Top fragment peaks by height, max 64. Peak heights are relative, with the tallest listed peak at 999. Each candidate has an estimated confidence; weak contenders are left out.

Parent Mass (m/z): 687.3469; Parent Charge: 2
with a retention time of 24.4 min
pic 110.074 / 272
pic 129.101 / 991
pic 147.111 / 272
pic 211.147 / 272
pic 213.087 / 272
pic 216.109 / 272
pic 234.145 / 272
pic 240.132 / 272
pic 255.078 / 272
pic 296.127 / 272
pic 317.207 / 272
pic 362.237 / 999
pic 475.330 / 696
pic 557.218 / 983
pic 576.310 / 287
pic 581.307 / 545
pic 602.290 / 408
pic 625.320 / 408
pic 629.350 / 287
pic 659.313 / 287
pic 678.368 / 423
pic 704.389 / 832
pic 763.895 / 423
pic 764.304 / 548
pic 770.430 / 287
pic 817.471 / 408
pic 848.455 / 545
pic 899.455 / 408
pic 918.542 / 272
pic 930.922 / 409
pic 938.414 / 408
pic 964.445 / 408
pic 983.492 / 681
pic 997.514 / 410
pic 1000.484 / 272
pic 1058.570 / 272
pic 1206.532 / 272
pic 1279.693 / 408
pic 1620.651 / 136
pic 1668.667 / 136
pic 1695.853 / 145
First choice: [Gln->pyro-Glu]-QTENTLNDLKSK (0.99)
Mods: cyclisation to pyroglutamate on the N-terminus | Explained intensity: 39% | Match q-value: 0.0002 | Protein's organism: Cyprinus carpio | Observed mass: 1372.679 Da | Residues the ladder does not order: Q1-T2, E3-N4, N7-D8
Ion assignments: 129.101: y1-H2O | 147.111: y1 | 213.087: b2 | 234.145: y2 | 362.237: y3 | 475.330: y4 | 557.218: b5 | 581.307: y10^2+ | 704.389: y6 | 817.471: y7 | 918.542: y8

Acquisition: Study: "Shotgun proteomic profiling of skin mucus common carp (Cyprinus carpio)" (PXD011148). This one is from Cyprinus carpio. Sample conditions: material: skin mucus; treatment: non-exposed control; group: non-exposed control. Peptides were generated by digestion with trypsin. Instrument: TripleTOF 5600.